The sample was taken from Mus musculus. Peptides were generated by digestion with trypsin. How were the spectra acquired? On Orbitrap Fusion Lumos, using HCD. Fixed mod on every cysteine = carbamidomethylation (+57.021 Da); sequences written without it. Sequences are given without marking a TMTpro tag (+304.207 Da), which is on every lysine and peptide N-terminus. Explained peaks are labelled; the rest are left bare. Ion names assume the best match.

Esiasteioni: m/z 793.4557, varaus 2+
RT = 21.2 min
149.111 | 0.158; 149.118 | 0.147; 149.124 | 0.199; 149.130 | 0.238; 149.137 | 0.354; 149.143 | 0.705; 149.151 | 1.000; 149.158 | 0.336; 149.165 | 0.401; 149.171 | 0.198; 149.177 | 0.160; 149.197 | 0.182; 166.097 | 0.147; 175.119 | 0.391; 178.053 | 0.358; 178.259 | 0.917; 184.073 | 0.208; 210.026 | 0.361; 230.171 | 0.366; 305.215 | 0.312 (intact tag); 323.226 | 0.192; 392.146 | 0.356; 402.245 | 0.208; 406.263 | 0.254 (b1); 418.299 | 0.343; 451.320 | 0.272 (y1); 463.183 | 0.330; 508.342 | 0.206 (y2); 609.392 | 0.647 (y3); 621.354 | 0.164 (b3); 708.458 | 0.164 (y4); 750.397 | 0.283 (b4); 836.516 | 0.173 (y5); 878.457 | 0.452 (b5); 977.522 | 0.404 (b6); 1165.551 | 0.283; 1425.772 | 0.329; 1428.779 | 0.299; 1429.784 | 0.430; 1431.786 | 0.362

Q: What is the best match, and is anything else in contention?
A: TTNEQVTGK
Confidence in the match: confident
Other possibilities: none close

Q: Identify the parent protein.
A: Palmitoyltransferase ZDHHC8 (Zdhhc8, Q5Y5T5), residues 216 to 224; it is shared, with other genes numbering 1.

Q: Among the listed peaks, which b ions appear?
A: b1, b3, b4, b5 and b6.

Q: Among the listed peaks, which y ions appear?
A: y1, y2, y3, y4 and y5.

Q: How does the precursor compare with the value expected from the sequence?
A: By calculation the m/z is 793.4557, which means an error of 0.0 ppm.